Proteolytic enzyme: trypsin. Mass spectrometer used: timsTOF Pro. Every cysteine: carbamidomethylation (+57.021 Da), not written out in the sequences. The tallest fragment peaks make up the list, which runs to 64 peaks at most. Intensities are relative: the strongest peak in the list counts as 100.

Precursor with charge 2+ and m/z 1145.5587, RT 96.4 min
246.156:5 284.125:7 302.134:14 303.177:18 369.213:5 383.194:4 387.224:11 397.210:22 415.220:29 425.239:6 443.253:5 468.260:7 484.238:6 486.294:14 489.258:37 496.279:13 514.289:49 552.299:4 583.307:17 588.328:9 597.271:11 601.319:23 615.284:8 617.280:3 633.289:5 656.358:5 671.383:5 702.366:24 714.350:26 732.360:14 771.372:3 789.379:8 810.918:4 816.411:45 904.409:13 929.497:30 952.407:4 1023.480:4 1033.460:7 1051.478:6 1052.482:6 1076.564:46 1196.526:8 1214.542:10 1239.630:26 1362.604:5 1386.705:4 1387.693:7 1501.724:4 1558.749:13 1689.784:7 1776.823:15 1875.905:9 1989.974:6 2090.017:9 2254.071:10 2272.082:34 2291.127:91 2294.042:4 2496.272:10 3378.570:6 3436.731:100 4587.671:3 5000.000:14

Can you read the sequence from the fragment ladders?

With a charge of 2+, the precursor at m/z 1145.5587 amounts to 2289.103 Da as a neutral molecule.

The y series goes from the C-terminus, and its starting value is water plus a proton (19.018):
y2 246.156: +227.138 = a gap that may be A + R, or L/I + N, or Q + V (this step gives no order)
y3 303.177: +57.021 = G
y4 489.258: +186.081 = W
y5 588.328: +99.070 = V
y6 702.366: +114.038 = N
y7 816.411: +114.045 = N
y8 929.497: +113.086 = L/I
y9 1076.564: +147.067 = F
y10 1239.630: +163.066 = Y
y11 1386.705: +147.075 = F
y12 1501.724: +115.019 = D
y13 1558.749: +57.025 = G
y14 1689.784: +131.035 = M
y15 1776.823: +87.039 = S
y16 1875.905: +99.082 = V
y18 2090.017: +214.112 = a gap that may be D + V, or L/I + T (this step gives no order)
Taking the last y ion from MH+ leaves 200.09 = a gap that may be A + E (this step gives no order)

b series, N-terminal end first, starting from the mass of a proton (1.007):
b? 302.134: +301.127 = unidentified residues
b? 415.220: +113.086 = L/I
b? 514.289: +99.069 = V
b? 601.319: +87.030 = S
b? 732.360: +131.041 = M
b? 789.379: +57.019 = G
b? 904.409: +115.030 = D
b? 1051.478: +147.069 = F
b? 1214.542: +163.064 = Y

b 302.134 plus y 2090.017 differs from the neutral mass plus two protons by 101.03 = T

What the steps support is [gap 200.09]TLVSMGDFYFLNNVWG[gap 227.138]; they leave the rest open. L stands for leucine or isoleucine, which have the same mass.

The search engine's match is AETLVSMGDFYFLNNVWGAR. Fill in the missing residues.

Gap 200.09 -> AE (200.080)
Gap 227.138 -> AR (227.138)
Whole peptide: calculated 2289.089 Da, measured 2289.103.

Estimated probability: 99%
Peak annotations: 246.156 (y2); 284.125 (b3-H2O); 302.134 (b3); 303.177 (y3); 387.224 (a4); 397.210 (b4-H2O); 415.220 (b4); 443.253 (int. ETLV); 486.294 (a5); 489.258 (y4); 496.279 (b5-H2O); 514.289 (b5); 583.307 (b6-H2O); 588.328 (y5); 601.319 (b6); 702.366 (y6); 714.350 (b7-H2O); 732.360 (b7); 771.372 (b8-H2O); 789.379 (b8); 816.411 (y7); 904.409 (b9); 929.497 (y8); 1023.480 (a10); 1033.460 (b10-H2O); 1051.478 (b10); 1052.482 (b10+i); 1076.564 (y9); 1196.526 (b11-H2O); 1214.542 (b11); 1239.630 (y10); 1386.705 (y11); 1501.724 (y12); 1558.749 (y13); 1689.784 (y14); 1776.823 (y15); 1875.905 (y16); 2090.017 (y18)